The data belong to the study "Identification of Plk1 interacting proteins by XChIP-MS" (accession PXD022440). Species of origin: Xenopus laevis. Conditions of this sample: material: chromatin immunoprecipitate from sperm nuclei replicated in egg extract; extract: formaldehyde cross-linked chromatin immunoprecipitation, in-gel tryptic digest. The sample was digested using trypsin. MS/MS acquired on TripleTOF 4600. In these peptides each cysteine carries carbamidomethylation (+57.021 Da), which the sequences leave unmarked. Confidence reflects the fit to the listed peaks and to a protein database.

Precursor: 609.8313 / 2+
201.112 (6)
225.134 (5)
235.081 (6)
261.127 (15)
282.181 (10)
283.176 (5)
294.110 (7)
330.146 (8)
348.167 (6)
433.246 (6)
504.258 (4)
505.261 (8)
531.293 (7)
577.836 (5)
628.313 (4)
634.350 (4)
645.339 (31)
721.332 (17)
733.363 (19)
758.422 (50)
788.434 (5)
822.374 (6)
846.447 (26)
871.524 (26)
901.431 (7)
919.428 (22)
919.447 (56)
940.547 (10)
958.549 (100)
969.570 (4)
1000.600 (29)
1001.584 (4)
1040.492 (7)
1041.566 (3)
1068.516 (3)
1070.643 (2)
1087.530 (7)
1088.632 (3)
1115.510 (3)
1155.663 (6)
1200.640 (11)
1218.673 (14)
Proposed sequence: LM[Oxidation]SLINENIR [90%]
Monoisotopic mass: 1217.6438 Da | Precursor error: +3.5 ppm | Precursor neutral mass: 1217.648 Da
Ions assigned: {"531.293": "y4", "645.339": "y5", "758.422": "y6", "871.524": "y7", "958.549": "y8", "261.127": "b2", "348.167": "b3", "628.313": "y5-NH3", "940.547": "y8-H2O", "330.146": "b3-H2O", "577.836": "precursor-CH4SO²⁺"}